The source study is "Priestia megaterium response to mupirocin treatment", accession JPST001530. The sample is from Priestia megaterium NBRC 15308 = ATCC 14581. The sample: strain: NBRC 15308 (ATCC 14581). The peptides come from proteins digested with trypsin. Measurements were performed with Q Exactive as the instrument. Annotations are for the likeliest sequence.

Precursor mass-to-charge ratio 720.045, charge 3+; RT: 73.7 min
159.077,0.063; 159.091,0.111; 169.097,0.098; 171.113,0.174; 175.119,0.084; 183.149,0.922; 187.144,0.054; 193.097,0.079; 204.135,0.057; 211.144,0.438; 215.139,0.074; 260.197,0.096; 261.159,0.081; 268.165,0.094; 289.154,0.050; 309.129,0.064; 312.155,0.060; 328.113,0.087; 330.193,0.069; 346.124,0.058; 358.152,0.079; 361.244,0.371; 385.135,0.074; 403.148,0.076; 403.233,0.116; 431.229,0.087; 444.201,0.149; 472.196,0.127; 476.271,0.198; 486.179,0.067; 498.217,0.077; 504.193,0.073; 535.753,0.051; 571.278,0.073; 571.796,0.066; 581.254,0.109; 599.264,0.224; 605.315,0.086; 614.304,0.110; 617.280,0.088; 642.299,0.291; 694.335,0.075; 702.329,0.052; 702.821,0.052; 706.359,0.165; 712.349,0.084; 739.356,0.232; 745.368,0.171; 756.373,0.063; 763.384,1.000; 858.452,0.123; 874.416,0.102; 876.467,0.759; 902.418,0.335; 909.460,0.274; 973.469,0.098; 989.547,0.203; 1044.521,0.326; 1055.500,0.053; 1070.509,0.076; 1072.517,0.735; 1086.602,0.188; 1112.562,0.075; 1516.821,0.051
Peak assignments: {"y_2 +LK": 260.197, "y_3 +T": 361.244, "y_4 +D": 476.271, "y_5 +E": 605.315, "y_6 +T": 706.359, "y_7 +G": 763.384, "y_8 +L": 876.467, "y_9 +I": 989.547, "y_10 +P": 1086.602, "y_14": 1516.821, "b_2 +AV": 171.113, "b_6": 642.299, "b_7 +P": 739.356, "b_9 +LG": 909.460, "b_10 +Y": 1072.517, "y_7-H2O": 745.368, "y_8-H2O": 858.452, "b_10-NH3": 1055.500, "a_6": 614.304, "a_10": 1044.521, "GT internal": 159.077, "PL-CO internal": 183.149, "TL-CO internal": 187.144, "PL internal": 211.144, "TL internal": 215.139, "PLG internal": 268.165, "GNH internal": 309.129, "TED-H2O internal": 328.113, "TED internal": 346.124, "GTED internal": 403.148, "PLGY internal": 431.229, "YGNH internal": 472.196}
ID: AVYGNHPLGYPILGTEDTLK
Reliability: confident
Competing matches: none
Modified residues: none | Elemental formula: C99H152N24O30 | Calculated monoisotopic mass: 2157.1106 Da | Matched intensity: 72% | Backbone bonds with an ion: 13 of 19 | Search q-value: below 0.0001 | From protein: Insulinase family protein (BG04_1060, A0A0B6ABT3) | Protein positions: 145-164 | Observed mass: 2157.113 Da